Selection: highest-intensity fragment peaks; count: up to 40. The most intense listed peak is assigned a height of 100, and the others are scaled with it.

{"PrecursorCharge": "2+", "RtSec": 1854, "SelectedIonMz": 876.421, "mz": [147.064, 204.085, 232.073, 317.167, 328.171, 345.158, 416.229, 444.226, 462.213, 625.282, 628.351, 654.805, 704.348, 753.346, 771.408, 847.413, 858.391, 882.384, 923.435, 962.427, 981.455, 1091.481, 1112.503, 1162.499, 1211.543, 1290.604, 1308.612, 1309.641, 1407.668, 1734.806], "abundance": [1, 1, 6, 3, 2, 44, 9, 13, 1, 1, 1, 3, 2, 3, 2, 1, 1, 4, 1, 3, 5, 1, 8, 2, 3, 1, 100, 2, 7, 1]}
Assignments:
  462.21 y4
  625.28 y5 +Y
  753.35 y6 +Q
  882.38 y7 +E
  981.46 y8 +V
  1112.50 y9 +M
  1211.54 y10 +V
  1308.61 y11 +P
  654.81 y11^2+
  1407.67 y12 +V
  704.35 y12^2+
  232.07 b2 +C(+71.04)G
  345.16 b3 +L
  444.23 b4 +V
  1290.60 b11
  317.17 a3
  416.23 a4
Candidate peptides:
* C(+71.04)GLVPVMVEQYDEAK, 0.99
Mods: propionamide on C1; Molecular formula: C76H122N18O25S2; Calculated monoisotopic mass: 1750.8270 Da; Cleavages seen: 10 of 14; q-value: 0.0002; Precursor neutral mass: 1750.827 Da; Residues the ladder does not order: C1-G2, D12-K15

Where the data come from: Biological source: Dicentrarchus labrax. The study tests how high pressure processing (600 MPa, 25 °C, 5 min) affects the quality and shelf life of European sea bass fillets stored at 2 °C, compared with unprocessed control fillets. Label-free SWATH-MS proteomics was run on pooled myofibrillar and sarcoplasmic protein extracts from control and processed fillets after short-term and long-term storage. Conditions of this sample: run type: pooled QC. Peptides were generated by digestion with trypsin. The spectra were recorded on TripleTOF 5600.